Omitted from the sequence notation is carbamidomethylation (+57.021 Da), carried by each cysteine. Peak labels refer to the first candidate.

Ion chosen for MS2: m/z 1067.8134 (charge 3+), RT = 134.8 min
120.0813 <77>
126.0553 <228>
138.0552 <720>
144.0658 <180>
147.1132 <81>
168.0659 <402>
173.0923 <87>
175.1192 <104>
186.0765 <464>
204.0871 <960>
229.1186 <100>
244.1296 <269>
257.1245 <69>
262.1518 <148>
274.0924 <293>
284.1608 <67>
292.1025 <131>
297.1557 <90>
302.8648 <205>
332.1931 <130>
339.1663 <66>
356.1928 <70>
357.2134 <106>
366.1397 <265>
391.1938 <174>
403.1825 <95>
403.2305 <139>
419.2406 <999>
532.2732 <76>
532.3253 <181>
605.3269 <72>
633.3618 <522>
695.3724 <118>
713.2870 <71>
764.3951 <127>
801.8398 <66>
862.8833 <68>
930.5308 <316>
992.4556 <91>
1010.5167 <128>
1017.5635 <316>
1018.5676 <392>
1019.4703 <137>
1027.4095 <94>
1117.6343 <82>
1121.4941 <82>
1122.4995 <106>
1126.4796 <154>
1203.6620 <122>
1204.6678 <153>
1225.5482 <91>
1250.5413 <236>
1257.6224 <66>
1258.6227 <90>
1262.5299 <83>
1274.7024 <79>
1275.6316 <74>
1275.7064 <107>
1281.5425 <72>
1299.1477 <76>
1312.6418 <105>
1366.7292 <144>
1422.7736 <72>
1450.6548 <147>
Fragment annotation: 147.1132 (y1); 257.1245 (b2); 332.1931 (y3); 339.1663 (b3-NH3); 356.1928 (b3); 403.2305 (y4); 532.2732 (y5); 713.2870 (y6); 1027.4095 (y9); 1126.4796 (y10); 1225.5482 (y11)
Likeliest peptide: QQVEGT(ph)AQEAVSAAGAAAQQVVDQAT(ph)EAGQK, 75%; else QQVEGTAQEAVS(ph)AAGAAAQQVVDQAT(ph)EAGQK, 10%
From protein: Adipogenesis regulatory factor (ADIRF, Q15847) | Residues: 11-41 | Species: Homo sapiens | Measured neutral mass: 3200.418 Da

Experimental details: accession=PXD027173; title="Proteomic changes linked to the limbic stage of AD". The sample analysed here came from Homo sapiens. Sample details: material: brain tissue, entorhinal cortex; clinical group: Alzheimer's disease (Braak stage III-IV); extract: Fe(III)-IMAC phosphopeptide enrichment. Protein cleavage by trypsin. Acquisition: HCD on Q Exactive HF.